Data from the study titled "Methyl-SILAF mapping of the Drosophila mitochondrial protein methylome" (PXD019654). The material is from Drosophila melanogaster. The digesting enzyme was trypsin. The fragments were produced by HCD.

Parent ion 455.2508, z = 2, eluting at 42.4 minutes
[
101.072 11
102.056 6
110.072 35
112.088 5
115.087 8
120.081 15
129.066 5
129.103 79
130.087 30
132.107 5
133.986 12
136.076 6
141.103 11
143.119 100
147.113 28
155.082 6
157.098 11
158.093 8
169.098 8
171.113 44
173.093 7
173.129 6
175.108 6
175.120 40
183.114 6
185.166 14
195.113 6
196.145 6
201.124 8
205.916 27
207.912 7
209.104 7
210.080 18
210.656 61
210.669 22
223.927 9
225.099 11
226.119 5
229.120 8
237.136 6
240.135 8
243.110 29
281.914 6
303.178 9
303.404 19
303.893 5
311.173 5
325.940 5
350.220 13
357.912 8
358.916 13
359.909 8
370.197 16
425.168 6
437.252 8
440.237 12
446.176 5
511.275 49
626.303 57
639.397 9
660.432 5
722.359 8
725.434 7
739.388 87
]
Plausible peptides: {"AVLDAHQR": 0.99}
Elemental formula: C38H64N14O12
Calculated mass: 908.4828 Da
Intensity explained: 45%
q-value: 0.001
Residues whose order the peaks leave open: A1-V2
Marked peaks: y1 175.120, y2 303.178, y3 440.237, y4 511.275, y5 626.303, y6 739.388, y6^2+ 370.197, b2 171.113, y1-17 158.093, y6-17 722.359, a2 143.119, LD-28 internal 201.124, AH internal 209.104, LD internal 229.120, imm Q 101.072, imm H 110.072, imm R-17 112.088